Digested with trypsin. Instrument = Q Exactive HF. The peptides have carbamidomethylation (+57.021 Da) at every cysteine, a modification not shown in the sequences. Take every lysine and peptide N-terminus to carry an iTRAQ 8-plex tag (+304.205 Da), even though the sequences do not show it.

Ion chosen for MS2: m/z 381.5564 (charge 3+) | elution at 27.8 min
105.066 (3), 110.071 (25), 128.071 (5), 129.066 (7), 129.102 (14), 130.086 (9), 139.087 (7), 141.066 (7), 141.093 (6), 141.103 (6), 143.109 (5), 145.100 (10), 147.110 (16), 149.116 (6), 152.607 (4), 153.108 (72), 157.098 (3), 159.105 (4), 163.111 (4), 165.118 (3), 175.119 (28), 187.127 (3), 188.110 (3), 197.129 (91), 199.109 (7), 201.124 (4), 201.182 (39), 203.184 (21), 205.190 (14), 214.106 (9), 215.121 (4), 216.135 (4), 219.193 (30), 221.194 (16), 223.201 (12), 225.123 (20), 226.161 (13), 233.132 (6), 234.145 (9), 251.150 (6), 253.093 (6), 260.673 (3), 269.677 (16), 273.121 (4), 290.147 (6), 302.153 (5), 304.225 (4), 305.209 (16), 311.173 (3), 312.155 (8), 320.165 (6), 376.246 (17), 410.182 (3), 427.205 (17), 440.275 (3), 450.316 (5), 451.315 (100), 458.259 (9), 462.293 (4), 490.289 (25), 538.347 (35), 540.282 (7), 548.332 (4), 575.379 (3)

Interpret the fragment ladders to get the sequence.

Since the precursor at m/z 381.5564 has charge 3+, its neutral mass is 1141.647 Da.

For the y series, read from the C-terminus and start from water plus a proton (19.018):
y1 175.119: +156.101 = R
y2 290.147: +115.028 = D
y3 427.205: +137.058 = H
y4 540.282: +113.077 = L/I
Delta mass, final y ion to intact peptide (MH+): 602.37 = a stretch of undetermined residues

b ions, from the N-terminus, starting at a proton (1.007):
b1 376.246: +375.239 = A with the terminal +304.21
b2 490.289: +114.043 = N

Between the cleavages of b 490.289 and y 540.282, by the precursor mass: 113.09 = L/I

Match: ANLLHDR, calculated mass 1141.651 Da. Caveat: nothing in these steps tells L from I.

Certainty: 95%
Annotated peaks: 110.071 immonium H | 175.119 y_1 | 214.106 y_3 2+ | 273.121 y_2-NH3 | 290.147 y_2 | 376.246 b_1 | 410.182 y_3-NH3 | 427.205 y_3 | 462.293 a_2 | 490.289 b_2 | 540.282 y_4 | 575.379 a_3